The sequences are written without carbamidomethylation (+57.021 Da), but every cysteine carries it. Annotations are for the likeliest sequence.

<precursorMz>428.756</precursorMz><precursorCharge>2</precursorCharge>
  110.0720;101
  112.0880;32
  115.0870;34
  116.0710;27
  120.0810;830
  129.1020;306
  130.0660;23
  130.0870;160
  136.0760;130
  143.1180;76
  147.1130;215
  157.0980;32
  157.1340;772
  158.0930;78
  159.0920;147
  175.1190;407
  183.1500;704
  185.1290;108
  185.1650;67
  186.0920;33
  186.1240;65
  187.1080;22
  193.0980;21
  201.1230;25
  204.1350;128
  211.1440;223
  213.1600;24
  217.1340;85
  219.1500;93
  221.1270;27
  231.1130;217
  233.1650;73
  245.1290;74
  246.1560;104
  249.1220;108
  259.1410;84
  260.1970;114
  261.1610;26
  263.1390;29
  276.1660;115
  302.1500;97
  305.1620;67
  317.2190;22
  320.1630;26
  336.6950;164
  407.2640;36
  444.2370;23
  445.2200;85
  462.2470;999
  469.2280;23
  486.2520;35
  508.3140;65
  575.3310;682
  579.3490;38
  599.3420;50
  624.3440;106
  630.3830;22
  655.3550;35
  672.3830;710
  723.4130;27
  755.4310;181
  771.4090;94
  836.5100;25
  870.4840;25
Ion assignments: 462.2470 is y3, 157.1340 is a2, 672.3830 is y5, 183.1500 is int. LP-CO, 575.3310 is y4, 175.1190 is y1, 211.1440 is int. LP, 336.6950 is y5++, 159.0920 is imm. W, 276.1660 is y2, 185.1290 is b2, 445.2200 is y3-NH3, 259.1410 is y2-NH3, 158.0930 is y1-NH3, 655.3550 is y5-NH3, 112.0880 is imm. R-NH3, 444.2370 is y3-H2O
Interpretation: ALPLWTR
Assignment confidence: high, 99%
Mods: none; Chemical formula: C41H65N11O9; Intensity explained: 56%; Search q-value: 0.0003; Protein match: Pre-rRNA processing protein Tsr1 (NCU01503, Q1K5K8); Residues: 742-748; Taxon: Neurospora crassa; Stretches of unproven order: A1-L2

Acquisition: The sample derives from Neurospora crassa. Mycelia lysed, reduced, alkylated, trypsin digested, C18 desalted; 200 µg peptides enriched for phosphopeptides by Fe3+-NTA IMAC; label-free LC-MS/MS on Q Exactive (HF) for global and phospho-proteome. Conditions of this sample: strain: FGSC 2489; genotype: wild type; medium: Vogel's salts, pre-grown on 2% sucrose; treatment: D-galacturonic acid + L-rhamnose; dose: 1 mM each; time: 2 minute. Proteolysis: trypsin.